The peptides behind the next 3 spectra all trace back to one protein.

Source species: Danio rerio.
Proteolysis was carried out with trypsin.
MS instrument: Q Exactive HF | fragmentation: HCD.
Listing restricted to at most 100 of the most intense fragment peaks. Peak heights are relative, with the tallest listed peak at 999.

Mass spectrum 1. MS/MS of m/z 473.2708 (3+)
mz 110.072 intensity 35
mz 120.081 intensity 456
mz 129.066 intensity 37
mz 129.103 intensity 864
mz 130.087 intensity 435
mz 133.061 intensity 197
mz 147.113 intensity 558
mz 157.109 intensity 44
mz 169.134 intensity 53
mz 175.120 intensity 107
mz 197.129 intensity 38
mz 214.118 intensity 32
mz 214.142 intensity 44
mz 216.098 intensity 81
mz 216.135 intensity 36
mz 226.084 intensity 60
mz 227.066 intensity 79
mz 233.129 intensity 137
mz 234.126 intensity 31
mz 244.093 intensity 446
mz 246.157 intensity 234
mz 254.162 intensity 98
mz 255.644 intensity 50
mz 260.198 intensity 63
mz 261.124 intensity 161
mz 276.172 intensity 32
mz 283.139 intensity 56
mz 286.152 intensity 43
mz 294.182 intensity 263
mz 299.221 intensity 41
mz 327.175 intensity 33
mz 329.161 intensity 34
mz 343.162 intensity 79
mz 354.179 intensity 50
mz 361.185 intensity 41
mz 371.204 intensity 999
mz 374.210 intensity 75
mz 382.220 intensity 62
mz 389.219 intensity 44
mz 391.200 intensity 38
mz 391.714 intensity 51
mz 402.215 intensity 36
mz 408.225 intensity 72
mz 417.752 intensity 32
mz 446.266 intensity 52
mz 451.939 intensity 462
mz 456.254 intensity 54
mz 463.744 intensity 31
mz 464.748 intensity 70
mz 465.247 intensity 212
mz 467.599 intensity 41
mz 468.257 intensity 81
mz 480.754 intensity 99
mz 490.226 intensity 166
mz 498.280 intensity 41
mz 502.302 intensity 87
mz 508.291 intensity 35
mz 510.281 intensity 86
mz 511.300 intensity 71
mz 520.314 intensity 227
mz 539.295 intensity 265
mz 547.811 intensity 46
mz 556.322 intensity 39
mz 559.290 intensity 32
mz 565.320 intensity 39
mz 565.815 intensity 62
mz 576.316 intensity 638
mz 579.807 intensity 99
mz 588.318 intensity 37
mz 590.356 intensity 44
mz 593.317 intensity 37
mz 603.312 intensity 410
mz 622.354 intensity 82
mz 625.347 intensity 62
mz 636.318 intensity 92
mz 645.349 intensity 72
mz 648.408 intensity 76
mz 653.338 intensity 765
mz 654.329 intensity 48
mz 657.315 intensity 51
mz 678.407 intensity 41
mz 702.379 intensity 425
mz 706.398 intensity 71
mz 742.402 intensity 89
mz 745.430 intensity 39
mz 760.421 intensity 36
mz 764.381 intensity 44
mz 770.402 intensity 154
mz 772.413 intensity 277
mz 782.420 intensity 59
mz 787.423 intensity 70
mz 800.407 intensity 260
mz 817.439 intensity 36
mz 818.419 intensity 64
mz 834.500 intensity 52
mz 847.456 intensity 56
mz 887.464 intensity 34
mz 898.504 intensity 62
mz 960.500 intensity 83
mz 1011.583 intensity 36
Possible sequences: {"RPQQM(+15.99)IKPYLK": "high, 99%"}
Peak labels: 129.103 is y1-H2O, 130.087 is y1-NH3, 147.113 is y1, 254.162 is b2, 255.644 is b4^2, 260.198 is y2, 329.161 is b5^2, 382.220 is b3, 451.939 is prec-CH4SO^3, 467.599 is prec-NH3^3, 498.280 is b8^2, 502.302 is y4-H2O, 510.281 is b4, 520.314 is y4, 579.807 is b9^2, 593.317 is b5-CH4SO, 648.408 is y5, 657.315 is b5, 706.398 is b6-CH4SO, 742.402 is a6, 770.402 is b6, 834.500 is b7-CH4SO, 898.504 is b7

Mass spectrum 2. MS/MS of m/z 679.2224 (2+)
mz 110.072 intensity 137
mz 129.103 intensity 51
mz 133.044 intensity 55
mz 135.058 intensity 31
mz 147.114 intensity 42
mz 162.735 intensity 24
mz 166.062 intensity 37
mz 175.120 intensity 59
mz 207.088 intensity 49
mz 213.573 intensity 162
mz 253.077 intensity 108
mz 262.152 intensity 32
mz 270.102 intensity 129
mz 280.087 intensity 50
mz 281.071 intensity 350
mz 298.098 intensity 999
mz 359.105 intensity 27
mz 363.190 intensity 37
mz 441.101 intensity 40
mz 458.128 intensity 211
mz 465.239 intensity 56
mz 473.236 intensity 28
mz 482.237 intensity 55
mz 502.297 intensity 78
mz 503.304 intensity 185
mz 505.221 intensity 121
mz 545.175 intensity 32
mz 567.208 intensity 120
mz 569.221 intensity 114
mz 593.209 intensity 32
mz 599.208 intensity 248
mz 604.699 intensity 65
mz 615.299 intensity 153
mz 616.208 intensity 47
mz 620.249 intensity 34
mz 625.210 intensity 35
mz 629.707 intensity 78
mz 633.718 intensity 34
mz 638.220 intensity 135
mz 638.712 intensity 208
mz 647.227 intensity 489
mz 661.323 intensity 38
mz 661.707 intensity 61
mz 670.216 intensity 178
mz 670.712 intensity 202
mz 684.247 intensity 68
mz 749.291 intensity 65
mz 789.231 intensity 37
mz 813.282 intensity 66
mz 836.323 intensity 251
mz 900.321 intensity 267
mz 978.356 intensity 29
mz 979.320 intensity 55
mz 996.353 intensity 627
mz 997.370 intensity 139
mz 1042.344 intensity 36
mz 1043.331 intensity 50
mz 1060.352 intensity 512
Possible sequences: {"C(+57.02)HC(+57.02)SEDC(+57.02)M(+15.99)SR": "high, 99%"}
Peak labels: 110.072 is immonium H, 133.044 is a1, 175.120 is y1, 262.152 is y2, 270.102 is a2, 280.087 is b2-H2O, 298.098 is b2, 458.128 is b3, 505.221 is y4-CH4SO, 567.208 is y9-CH4SO^2, 569.221 is y4, 599.208 is y9^2, 620.249 is y5-CH4SO, 647.227 is prec-CH4SO^2, 670.216 is prec-H2O^2, 670.712 is prec-NH3^2, 684.247 is y5, 749.291 is y6-CH4SO, 789.231 is b6, 813.282 is y6, 836.323 is y7-CH4SO, 900.321 is y7, 996.353 is y8-CH4SO, 1042.344 is y8-H2O, 1043.331 is y8-NH3, 1060.352 is y8

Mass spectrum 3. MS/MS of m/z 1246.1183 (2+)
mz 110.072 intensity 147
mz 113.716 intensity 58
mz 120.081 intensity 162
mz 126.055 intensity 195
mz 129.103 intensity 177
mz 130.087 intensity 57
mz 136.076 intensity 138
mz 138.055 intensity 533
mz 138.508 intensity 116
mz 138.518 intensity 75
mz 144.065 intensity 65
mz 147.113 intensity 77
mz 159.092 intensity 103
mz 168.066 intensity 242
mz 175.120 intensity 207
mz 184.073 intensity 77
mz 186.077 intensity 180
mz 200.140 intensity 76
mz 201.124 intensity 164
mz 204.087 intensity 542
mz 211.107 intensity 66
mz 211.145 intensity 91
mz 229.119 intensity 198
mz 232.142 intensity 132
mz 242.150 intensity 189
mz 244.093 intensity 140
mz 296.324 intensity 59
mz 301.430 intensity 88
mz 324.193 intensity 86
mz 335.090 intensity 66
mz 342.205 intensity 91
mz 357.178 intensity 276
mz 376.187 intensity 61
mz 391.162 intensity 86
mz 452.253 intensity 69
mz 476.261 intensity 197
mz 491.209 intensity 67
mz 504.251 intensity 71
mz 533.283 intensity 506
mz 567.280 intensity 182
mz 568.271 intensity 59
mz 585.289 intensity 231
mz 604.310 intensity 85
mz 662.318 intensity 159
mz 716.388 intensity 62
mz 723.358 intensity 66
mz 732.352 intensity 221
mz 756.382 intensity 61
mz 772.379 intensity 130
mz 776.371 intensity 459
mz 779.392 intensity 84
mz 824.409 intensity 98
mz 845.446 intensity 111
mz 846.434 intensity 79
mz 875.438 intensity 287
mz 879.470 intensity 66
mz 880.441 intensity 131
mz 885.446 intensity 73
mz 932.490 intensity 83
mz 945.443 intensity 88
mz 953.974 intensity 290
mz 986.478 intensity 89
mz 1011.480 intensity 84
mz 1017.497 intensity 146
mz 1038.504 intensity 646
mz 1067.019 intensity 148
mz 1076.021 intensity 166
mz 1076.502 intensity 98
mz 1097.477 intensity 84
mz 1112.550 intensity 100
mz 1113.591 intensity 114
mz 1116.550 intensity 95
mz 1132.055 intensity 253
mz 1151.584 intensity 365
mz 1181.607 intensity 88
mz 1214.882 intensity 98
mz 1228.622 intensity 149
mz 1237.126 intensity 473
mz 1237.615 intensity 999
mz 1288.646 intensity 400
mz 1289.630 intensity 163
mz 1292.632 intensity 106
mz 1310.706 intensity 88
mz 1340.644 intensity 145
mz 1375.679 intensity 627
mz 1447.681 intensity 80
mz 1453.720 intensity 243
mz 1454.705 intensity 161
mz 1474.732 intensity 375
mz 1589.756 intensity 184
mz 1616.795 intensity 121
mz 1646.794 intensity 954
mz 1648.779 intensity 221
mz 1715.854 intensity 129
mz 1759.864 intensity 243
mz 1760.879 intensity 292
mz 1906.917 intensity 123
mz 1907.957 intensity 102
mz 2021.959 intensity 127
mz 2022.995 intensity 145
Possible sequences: {"EVLQDFIGDVSHLYVNEGPFGR": "high, 99%"}
Peak labels: 110.072 is immonium H, 120.081 is immonium F, 136.076 is immonium Y, 175.120 is y1, 201.124 is a2, 211.107 is b2-H2O, 229.119 is b2, 232.142 is y2, 242.150 is LQ internal, 244.093 is QD internal, 324.193 is b3-H2O, 342.205 is b3, 357.178 is LQD internal, 376.187 is DFI internal, 391.162 is QDF internal, 452.253 is b4-H2O, 476.261 is y4, 533.283 is y5, 567.280 is b5-H2O, 568.271 is b5-NH3, 585.289 is b5, 662.318 is y6, 732.352 is b6, 776.371 is y7, 845.446 is b7, 875.438 is y8, 880.441 is y16^2, 885.446 is b8-NH3, 953.974 is y17^2, 1011.480 is y18^2, 1017.497 is b9, 1038.504 is y9, 1067.019 is y19-NH3^2, 1116.550 is b10, 1132.055 is y20^2, 1151.584 is y10, 1181.607 is y21^2, 1237.126 is prec-H2O^2, 1237.615 is prec-NH3^2, 1288.646 is y11, 1340.644 is b12, 1375.679 is y12, 1453.720 is b13, 1474.732 is y13, 1589.756 is y14, 1616.795 is b14, 1646.794 is y15, 1715.854 is b15, 1759.864 is y16, 1760.879 is y16+i, 1906.917 is y17, 2021.959 is y18

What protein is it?
Venom phosphodiesterase CdcPDE (LOC100536156, A0AC58HZM9).

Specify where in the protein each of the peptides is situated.
CHCSEDCMSR (108-117), EVLQDFIGDVSHLYVNEGPFGR (379-400), RPQQMIKPYLK (423-433).

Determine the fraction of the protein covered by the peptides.
5% of the sequence (43 out of 857 residues).